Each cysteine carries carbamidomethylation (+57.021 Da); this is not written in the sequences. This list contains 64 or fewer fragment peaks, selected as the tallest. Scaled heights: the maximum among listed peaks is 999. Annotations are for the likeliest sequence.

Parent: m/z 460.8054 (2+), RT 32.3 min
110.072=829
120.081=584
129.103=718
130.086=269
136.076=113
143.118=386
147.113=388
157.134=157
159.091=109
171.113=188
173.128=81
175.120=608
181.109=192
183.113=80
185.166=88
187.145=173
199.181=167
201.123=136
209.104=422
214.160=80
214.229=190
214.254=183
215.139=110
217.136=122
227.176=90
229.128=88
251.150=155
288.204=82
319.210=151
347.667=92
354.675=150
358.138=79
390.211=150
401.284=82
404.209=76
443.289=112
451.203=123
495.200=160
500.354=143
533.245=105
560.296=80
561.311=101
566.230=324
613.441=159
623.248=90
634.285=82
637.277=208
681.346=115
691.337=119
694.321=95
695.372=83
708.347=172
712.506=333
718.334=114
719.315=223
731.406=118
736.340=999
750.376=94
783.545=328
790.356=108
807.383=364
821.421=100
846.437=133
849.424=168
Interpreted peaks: [(175.12, "y1"), (288.20, "y2"), (401.28, "y3"), (500.35, "y4"), (613.44, "y5"), (712.51, "y6"), (783.55, "y7"), (209.10, "b2"), (181.11, "a2"), (110.07, "immonium H")]
Interpretation: HAVLVLLR
Posterior probability: 99%
Modified residues: none
Chemical formula: C43H77N13O9
Explained intensity: 25%
Bond coverage: 7 of 7
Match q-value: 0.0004
From protein: Tuberin (tsc2, A0A8M9PW15)
Position in protein: 98-105
Measured neutral mass: 919.596 Da
Order not shown by the fragments: none

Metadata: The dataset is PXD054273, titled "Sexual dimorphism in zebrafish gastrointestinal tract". Organism of origin: Danio rerio. Label-free proteomics of the zebrafish gastrointestinal tract to identify proteins underlying sexual dimorphism in digestion, absorption and drug metabolism. Sample details: material: gastrointestinal tract. Proteins were subjected to digestion with trypsin. MS2 spectra: HCD, acquired on Q Exactive HF.